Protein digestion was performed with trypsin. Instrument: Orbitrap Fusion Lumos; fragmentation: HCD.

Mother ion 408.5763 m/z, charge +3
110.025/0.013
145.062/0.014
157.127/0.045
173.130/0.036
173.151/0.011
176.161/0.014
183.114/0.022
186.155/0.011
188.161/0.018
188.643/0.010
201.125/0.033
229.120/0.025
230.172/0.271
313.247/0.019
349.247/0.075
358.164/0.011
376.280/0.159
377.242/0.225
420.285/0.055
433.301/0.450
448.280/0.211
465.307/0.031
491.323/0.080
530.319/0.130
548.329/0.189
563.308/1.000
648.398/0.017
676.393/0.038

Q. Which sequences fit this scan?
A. (tmt)-FADLDGK(tmt)
Reliability: 0.99

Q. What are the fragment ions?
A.
ion	m/z
y1++	188.643
internal DL-CO	201.125
internal DL	229.120
tag ion	230.172
a1+	349.247
y1+	376.280
b1+	377.242
a2+	420.285
y2+	433.301
b2+	448.280
y3-H2O+	530.319
y3+	548.329
b3+	563.308
a4+	648.398
b4+	676.393

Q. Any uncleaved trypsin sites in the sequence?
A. No site was missed.

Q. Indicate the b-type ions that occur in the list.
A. b1, b2, b3 and b4.